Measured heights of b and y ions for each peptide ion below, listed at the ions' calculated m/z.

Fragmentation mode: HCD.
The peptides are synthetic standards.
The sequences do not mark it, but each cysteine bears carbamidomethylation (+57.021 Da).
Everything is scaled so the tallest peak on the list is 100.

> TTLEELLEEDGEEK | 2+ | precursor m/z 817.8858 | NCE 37
147.113	18 = y1;
203.103	55 = b2;
276.155	43 = y2;
316.187	10 = b3;
405.198	8 = y3;
445.229	16 = b4;
462.219	100 = y4;
474.711	2 = y8 2+;
574.272	8 = b5;
577.246	59 = y5;
687.356	4 = b6;
706.289	51 = y6;
835.332	68 = y7;
948.416	66 = y8;
1061.500	35 = y9;
1173.552	5 = b10;
1190.542	26 = y10;
1319.585	16 = y11;
1432.669	9 = y12

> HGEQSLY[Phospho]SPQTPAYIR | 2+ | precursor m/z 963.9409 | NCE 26
175.119	26 = y1;
195.088	44 = b2;
288.203	14 = y2;
324.130	24 = b3;
451.266	14 = y3;
452.189	44 = b4;
539.221	25 = b5;
619.356	100 = y5;
652.305	30 = b6;
720.404	41 = y6;
895.335	54 = b7;
945.515	90 = y8;
982.367	46 = b8;
1032.547	81 = y9;
1207.478	28 = b10;
1275.577	61 = y10;
1308.526	29 = b11;
1388.661	30 = y11;
1475.693	45 = y12;
1476.615	13 = b13;
1732.794	12 = y14;
1752.763	12 = b15

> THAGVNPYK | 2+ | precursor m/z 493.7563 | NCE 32
147.113	44 = y1;
239.114	83 = b2;
310.151	16 = b3;
407.229	39 = y3;
443.233	61 = y8 2+;
466.241	5 = b5;
521.272	8 = y4;
580.284	52 = b6;
677.362	29 = y6;
748.399	100 = y7

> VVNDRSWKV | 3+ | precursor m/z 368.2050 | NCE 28
118.086	12 = y1;
199.144	13 = b2;
246.181	23 = y2;
338.200	7 = y5 2+;
395.714	4 = y6 2+;
452.735	100 = y7 2+;
493.264	11 = b8 2+;
502.270	74 = y8 2+;
519.293	1 = y4;
675.394	5 = y5;
790.421	13 = y6;
857.426	1 = b7;
904.464	32 = y7

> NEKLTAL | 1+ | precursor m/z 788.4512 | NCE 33
244.093	40 = b2;
372.188	35 = b3;
485.272	100 = b4;
545.366	31 = y5;
586.320	42 = b5;
657.357	31 = b6

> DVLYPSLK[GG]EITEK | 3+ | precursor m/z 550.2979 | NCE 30
147.113	7 = y1;
215.103	21 = b2;
328.187	7 = b3;
377.203	5 = y3;
431.237	2 = y6 2+;
487.779	3 = y7 2+;
490.287	3 = y4;
531.295	4 = y8 2+;
579.822	100 = y9 2+;
619.330	5 = y5;
661.354	18 = y10 2+;
717.896	2 = y11 2+;
861.468	4 = y6;
1061.584	6 = y8;
1158.636	18 = y9

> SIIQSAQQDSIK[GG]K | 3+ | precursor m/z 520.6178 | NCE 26
147.113	13 = y1;
201.123	59 = b2;
314.207	8 = b3;
389.251	15 = y2;
442.266	5 = b4;
480.759	5 = y7 2+;
502.335	6 = y3;
559.794	18 = y9 2+;
589.367	21 = y4;
623.823	26 = y10 2+;
680.365	100 = y11 2+;
704.394	27 = y5;
832.452	26 = y6;
960.511	8 = y7;
1118.580	23 = y9

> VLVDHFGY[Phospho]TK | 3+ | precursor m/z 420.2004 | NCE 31
147.113	30 = y1;
213.160	28 = b2;
248.160	12 = y2;
416.673	86 = y6 2+;
474.187	59 = y7 2+;
491.190	7 = y3;
523.721	53 = y8 2+;
548.212	65 = y4;
580.263	38 = y9 2+;
695.280	100 = y5;
832.339	24 = y6;
947.366	24 = y7

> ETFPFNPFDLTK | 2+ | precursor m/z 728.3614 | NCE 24
147.113	3 = y1;
231.098	11 = b2;
248.160	5 = y2;
361.245	4 = y3;
378.166	8 = b3;
475.219	1 = b4;
476.271	3 = y4;
539.782	100 = y9 2+;
613.316	69 = y10 2+;
623.340	1 = y5;
720.393	42 = y6;
736.330	3 = b6;
834.436	19 = y7;
981.504	11 = y8;
1078.557	97 = y9;
1225.625	9 = y10

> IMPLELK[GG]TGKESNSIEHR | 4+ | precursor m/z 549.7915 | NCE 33
175.119	30 = y1;
245.132	28 = b2;
312.178	40 = y2;
441.220	66 = y3;
538.285	18 = y13 3+;
550.278	39 = y9 2+;
554.305	17 = y4;
578.789	14 = y10 2+;
581.299	7 = y14 3+;
618.994	12 = y15 3+;
629.313	30 = y11 2+;
641.337	25 = y5;
651.345	100 = y16 3+;
750.382	49 = y12 2+;
755.379	17 = y6;
806.924	42 = y13 2+;
842.411	31 = y7;
871.445	86 = y14 2+;
927.987	44 = y15 2+;
971.454	21 = y8;
1156.571	13 = y10;
1257.618	11 = y11